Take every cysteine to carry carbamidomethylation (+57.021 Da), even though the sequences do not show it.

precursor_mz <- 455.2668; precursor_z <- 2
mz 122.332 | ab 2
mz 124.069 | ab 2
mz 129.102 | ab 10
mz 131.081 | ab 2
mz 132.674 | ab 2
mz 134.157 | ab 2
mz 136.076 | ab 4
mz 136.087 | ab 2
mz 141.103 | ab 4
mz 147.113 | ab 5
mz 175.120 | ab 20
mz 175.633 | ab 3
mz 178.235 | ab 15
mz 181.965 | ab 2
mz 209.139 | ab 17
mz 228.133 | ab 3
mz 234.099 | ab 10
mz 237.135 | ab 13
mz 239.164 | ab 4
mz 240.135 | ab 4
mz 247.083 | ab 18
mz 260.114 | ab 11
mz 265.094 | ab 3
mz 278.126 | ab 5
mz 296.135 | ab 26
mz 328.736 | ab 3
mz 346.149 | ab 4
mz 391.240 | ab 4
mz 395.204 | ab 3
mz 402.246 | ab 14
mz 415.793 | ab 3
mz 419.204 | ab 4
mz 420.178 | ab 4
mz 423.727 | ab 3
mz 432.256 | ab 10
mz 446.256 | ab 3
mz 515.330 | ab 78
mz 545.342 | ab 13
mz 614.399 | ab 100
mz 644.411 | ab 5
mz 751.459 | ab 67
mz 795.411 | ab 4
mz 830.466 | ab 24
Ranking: {"GTHVINLR": 0.99}
Mods: none | Elemental formula: C39H68N14O11 | Calculated mass: 908.5192 Da | Error: -0.2 ppm | Matched intensity: 65% | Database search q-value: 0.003 | Cleavage: one end was not made by the enzyme | Order taken from the database: G1-T2, N6-L7
Peaks accounted for: 131.08 is a2+, 175.12 is y1+, 209.14 is internal HV-CO, 228.13 is internal IN, 237.14 is internal HV, 278.13 is b3-H2O+, 296.14 is b3+, 395.20 is b4+, 402.25 is y3+, 515.33 is y4+, 614.40 is y5+, 751.46 is y6+

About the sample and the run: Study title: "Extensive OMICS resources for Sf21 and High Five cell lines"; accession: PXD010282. Species in the dataset: Spodoptera frugiperda and Trichoplusia ni. Conditions of this sample: strain: High Five; material: cells; extract: tryptic peptides, high pH reversed-phase prefractionated; method: MaxQuant Andromeda peak list, HCD FTMS. enzyme=trypsin. The software merged each recognised isotope cluster into one peak at charge 1.